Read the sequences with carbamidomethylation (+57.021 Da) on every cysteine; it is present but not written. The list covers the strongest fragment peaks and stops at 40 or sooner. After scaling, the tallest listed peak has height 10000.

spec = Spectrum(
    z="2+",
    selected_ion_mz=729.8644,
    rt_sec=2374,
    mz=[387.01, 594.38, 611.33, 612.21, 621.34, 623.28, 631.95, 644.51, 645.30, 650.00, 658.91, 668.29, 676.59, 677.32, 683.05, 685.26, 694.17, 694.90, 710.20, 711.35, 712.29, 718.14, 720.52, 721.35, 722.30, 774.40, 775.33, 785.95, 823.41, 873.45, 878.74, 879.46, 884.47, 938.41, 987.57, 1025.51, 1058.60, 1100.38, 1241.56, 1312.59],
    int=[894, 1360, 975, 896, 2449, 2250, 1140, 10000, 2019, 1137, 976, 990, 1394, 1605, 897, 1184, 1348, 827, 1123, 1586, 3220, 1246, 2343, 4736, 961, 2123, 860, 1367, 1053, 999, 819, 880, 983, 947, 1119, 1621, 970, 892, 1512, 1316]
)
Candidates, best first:
- AAEEANVYHDLVK - very strong
Mods: none | Elemental formula: C64H99N17O22 | Calculated monoisotopic mass: 1457.7151 Da | Backbone bonds with an ion: 8 of 12 | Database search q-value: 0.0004 | Precursor neutral mass: 1457.714 Da | Residues the ladder does not order: H9-D10, L11-V12
Peak labels: y5 = 611.33; y6 = 774.40; y7 = 873.45; y8 = 987.57; y9 = 1058.60; y11(2+) = 658.91; b7 = 685.26; b10 = 1100.38; b12 = 1312.59; b7-17 = 668.29; y10(2+) or y5-17 = 594.38; y6 isotope = 775.33

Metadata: Digestion: trypsin. Note that fragmentation was by CID. Fragment masses are of low resolution, good to about 0.5 m/z.